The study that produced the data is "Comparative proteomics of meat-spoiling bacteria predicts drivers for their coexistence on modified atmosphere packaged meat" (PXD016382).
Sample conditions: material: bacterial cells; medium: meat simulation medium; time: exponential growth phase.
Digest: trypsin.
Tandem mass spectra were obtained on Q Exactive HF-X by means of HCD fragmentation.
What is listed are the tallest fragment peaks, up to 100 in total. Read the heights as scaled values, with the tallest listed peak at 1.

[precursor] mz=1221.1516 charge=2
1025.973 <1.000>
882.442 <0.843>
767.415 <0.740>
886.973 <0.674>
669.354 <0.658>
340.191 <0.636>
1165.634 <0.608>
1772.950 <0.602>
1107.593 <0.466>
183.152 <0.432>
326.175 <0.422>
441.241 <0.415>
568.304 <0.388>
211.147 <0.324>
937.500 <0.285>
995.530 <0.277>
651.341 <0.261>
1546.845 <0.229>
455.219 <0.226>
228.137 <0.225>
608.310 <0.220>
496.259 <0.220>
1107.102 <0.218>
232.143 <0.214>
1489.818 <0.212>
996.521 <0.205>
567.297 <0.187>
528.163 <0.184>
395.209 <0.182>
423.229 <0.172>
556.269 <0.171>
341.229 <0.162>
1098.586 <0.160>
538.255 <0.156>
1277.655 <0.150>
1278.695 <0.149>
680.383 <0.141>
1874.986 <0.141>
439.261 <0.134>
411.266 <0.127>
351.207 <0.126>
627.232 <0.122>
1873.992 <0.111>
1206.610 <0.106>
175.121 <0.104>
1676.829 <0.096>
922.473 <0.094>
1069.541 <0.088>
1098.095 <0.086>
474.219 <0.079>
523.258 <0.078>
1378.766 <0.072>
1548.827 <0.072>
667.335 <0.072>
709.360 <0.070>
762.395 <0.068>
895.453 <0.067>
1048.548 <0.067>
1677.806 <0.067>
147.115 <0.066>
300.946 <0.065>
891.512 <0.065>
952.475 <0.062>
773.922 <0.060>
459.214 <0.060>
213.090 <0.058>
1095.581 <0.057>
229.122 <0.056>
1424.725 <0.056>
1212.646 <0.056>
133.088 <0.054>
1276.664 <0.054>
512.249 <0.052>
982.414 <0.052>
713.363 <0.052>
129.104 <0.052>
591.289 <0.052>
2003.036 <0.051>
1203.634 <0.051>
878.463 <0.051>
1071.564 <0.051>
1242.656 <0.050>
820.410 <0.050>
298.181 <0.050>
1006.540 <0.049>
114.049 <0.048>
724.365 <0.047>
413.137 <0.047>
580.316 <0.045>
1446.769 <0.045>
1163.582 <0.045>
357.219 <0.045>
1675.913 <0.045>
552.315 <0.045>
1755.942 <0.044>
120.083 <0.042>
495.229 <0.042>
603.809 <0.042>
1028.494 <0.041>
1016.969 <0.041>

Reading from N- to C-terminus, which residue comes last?
Arginine (R).

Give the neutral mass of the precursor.
With 1.00728 as the proton mass, (m/z − 1.00728) × 2 = 2440.289 Da.

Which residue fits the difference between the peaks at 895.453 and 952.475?
It works out to 57.022, which fits glycine (G) (residue mass 57.021).

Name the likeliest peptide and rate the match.
IDPIETPEGPNIGLIN[Deamidated]SLATYGR
Certainty: 0.99
Other contenders: none

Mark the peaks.
175.121: y1
183.152: internal PI-CO
211.147: internal PI
213.090: internal DP
228.137: internal NI
229.122: b2
232.143: y2
298.181: a3
326.175: b3
340.191: internal PIE
395.209: y3
411.266: a4
439.261: b4
441.241: internal PIET
455.219: internal DPIE
495.229: internal PEGPN
496.259: y4
567.297: y5
568.304: b5
608.310: internal PEGPNI
651.341: b6-H2O
667.335: internal PIETPE
669.354: b6
680.383: y6
767.415: y7
773.922: y15²⁺
878.463: y17-NH3²⁺
882.442: y8
886.973: y17²⁺
895.453: b8
937.500: y18²⁺
952.475: b9
995.530: y9
1098.095: y21-H2O²⁺
1098.586: y21-NH3²⁺
1107.102: y21²⁺
1163.582: b11
1165.634: y11
1212.646: precursor-NH3²⁺
1276.664: b12
1446.769: b14
1489.818: y14
1546.845: y15
1772.950: y17
1873.992: y18
1874.986: b18
2003.036: y19

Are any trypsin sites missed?
No site was missed.